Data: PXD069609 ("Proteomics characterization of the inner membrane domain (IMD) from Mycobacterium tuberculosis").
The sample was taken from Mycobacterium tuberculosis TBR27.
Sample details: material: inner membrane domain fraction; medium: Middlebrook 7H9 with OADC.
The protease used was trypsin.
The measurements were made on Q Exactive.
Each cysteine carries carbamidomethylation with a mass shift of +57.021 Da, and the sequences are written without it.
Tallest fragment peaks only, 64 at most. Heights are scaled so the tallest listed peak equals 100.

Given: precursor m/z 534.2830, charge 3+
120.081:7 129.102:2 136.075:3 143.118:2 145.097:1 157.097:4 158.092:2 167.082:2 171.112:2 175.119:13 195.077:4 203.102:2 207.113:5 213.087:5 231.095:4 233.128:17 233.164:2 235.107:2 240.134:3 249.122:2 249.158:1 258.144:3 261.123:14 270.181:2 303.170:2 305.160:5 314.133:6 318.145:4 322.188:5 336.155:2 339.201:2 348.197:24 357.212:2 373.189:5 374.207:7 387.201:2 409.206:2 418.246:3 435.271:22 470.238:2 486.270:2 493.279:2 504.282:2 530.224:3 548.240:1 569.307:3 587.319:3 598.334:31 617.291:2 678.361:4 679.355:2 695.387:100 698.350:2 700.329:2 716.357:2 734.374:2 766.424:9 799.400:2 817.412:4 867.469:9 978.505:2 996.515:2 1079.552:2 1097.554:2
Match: VGLSFTETAPYLFR
Match confidence: 99%
Modified residues: none
Chemical formula: C76H113N17O21
Calculated monoisotopic mass: 1599.8297 Da
Bonds covered: 12 of 13
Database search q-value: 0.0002
Taxon: Mycobacterium tuberculosis
Precursor neutral mass: 1599.827 Da
Labelled peaks: 120.081 (imm(F)); 129.102 (a2); 136.075 (imm(Y)); 143.118 (int GL-CO); 157.097 (b2); 158.092 (y1-NH3); 171.112 (int GL); 175.119 (y1); 203.102 (int TE-CO); 207.113 (int SF-CO); 213.087 (int TE-H2O); 231.095 (int TE); 233.128 (int PY-CO); 235.107 (int SF); 240.134 (int GLS-H2O); 249.122 (int FT); 258.144 (int GLS); 261.123 (int PY); 270.181 (b3); 305.160 (y2-NH3); 318.145 (int SFT-H2O); 322.188 (y2); 336.155 (int SFT); 339.201 (b4-H2O); 348.197 (y5++); 357.212 (b4); 374.207 (int PYL); 418.246 (y3-NH3); 435.271 (y3); 486.270 (b5-H2O); 504.282 (b5); 587.319 (b6-H2O); 598.334 (y4); 678.361 (y5-NH3); 679.355 (y5-NH3 13C); 695.387 (y5); 716.357 (b7-H2O); 734.374 (b7); 766.424 (y6); 817.412 (b8-H2O); 867.469 (y7); 978.505 (y8-H2O); 996.515 (y8); 1079.552 (y9-H2O); 1097.554 (y9)